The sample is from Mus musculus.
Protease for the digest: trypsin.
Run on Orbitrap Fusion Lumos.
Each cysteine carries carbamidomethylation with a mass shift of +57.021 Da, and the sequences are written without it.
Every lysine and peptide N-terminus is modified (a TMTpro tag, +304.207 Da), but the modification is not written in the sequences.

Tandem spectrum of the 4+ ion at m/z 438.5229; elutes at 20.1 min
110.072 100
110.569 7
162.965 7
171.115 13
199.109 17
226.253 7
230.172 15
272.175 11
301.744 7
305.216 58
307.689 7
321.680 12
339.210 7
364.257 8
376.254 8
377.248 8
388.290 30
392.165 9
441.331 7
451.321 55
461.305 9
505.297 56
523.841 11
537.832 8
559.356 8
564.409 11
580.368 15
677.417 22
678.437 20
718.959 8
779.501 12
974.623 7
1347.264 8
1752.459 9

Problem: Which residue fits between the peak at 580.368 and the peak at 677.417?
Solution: The gap comes to 97.049. The residue that fits is proline (P), residue mass 97.053.

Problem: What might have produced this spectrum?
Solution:
1. AEHKPEK: 99%

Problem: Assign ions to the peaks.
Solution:
- imm. H, 110.072
- cleaved tag, 305.216
- b3++, 321.680
- y3++, 339.210
- b1+, 376.254
- y1+, 451.321
- b2+, 505.297
- b4++, 537.832
- y2+, 580.368
- y3+, 677.417

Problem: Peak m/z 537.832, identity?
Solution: It is b4++ at m/z 537.832: the first 4 residues (AEHK), charge 2+.

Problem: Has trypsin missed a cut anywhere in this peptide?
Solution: None were missed.

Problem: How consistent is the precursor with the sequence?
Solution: The theoretical value, m/z 438.5213, yields a relative error of +3.8 ppm.